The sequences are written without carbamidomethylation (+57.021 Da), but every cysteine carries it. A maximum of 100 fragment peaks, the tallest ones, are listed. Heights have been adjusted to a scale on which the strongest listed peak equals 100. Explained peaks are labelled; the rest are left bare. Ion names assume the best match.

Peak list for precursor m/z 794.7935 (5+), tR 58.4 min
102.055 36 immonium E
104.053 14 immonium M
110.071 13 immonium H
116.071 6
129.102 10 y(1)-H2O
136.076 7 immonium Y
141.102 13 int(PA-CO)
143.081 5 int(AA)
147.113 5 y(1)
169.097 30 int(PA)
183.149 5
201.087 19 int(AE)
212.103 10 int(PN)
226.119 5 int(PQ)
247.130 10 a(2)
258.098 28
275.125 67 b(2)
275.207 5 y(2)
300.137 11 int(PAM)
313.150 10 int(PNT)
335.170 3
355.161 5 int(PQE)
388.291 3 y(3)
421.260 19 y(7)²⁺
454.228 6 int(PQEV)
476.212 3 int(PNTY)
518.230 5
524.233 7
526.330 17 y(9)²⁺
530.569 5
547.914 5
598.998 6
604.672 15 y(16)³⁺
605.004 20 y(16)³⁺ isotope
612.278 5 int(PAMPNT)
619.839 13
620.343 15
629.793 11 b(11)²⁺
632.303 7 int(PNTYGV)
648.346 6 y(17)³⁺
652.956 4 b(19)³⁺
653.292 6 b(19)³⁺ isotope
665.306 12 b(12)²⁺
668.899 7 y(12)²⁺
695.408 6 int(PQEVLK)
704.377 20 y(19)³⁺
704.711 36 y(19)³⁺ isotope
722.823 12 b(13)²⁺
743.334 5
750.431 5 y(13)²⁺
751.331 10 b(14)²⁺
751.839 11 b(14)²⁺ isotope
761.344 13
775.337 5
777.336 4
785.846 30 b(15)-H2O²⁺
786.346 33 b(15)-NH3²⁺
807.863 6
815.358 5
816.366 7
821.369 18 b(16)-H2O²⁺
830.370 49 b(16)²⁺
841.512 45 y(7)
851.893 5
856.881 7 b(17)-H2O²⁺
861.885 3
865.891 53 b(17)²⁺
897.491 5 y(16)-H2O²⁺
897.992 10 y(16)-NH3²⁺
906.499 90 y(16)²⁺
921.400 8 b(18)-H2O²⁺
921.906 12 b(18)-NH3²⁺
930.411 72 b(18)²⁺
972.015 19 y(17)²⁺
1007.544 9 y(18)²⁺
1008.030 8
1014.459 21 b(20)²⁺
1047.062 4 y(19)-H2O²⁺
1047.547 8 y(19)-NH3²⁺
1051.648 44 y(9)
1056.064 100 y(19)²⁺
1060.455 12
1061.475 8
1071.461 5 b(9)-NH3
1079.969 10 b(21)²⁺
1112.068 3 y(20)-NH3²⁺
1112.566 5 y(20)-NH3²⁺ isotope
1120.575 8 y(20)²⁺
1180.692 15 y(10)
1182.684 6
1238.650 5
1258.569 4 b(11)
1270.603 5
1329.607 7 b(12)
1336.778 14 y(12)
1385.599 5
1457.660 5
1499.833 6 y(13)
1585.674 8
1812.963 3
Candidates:
1. HHPSNKEEEGLAN(deam)GSAAEPAMPNTYGVEPLPQEVLKK | 99%
Chemical formula: C172H269N47O59S | Error: +2.4 ppm | Source protein: DNA replication licensing factor MCM2 (MCM2, P49736) | Taxon: Homo sapiens | Neutral mass: 3968.931 Da

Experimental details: The sample derives from Homo sapiens. Experimental condition: extract: whole proteome; method: triplex SILAC (light/medium/heavy), basic reversed-phase fractionation, Q Exactive; silac mix: light DMSO, medium lenalidomide 1 uM, heavy lenalidomide 10 uM; fraction: 01. Digestion protease: trypsin. Peptides were fragmented with HCD.